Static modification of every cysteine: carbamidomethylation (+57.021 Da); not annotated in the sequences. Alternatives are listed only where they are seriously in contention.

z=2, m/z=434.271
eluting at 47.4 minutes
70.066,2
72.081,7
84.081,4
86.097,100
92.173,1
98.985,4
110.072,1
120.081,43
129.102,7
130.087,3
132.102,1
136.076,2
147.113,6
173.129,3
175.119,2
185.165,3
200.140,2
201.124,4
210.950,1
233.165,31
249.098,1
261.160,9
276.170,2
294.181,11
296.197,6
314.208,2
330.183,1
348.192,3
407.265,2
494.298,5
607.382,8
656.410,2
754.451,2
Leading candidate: LFLSLFK
Assignment confidence: confident
Modified residues: none
Matched intensity: 89%
Bond coverage: 6 of 6
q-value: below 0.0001
Measured neutral mass: 866.527 Da
Order taken from the database: none
Peak assignments: imm(K-NH3) at 84.081 | imm(L/I) at 86.097 | imm(F) at 120.081 | y1-H2O at 129.102 | y1-NH3 at 130.087 | y1 at 147.113 | LS-CO internal at 173.129 | LS internal at 201.124 | a2 at 233.165 | b2 at 261.160 | y2-H2O at 276.170 | y2 at 294.181 | LSL-H2O internal at 296.197 | LSL internal at 314.208 | FLS-H2O internal at 330.183 | FLS internal at 348.192 | y3 at 407.265 | y4 at 494.298 | y5 at 607.382 | y6 at 754.451

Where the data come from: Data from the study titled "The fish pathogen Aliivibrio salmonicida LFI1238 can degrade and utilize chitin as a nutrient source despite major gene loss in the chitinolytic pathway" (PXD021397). Material from Aliivibrio salmonicida LFI1238 was analysed. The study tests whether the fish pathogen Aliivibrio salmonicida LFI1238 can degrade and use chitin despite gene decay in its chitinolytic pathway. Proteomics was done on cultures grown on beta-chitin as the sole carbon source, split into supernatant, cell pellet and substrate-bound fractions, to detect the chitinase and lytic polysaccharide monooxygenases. Sample details: strain: LFI1238; medium: minimal medium with 1% beta-chitin as sole carbon source; time: mid-exponential phase. Cleaved with trypsin. Mass spectrometer Q Exactive, fragmentation HCD.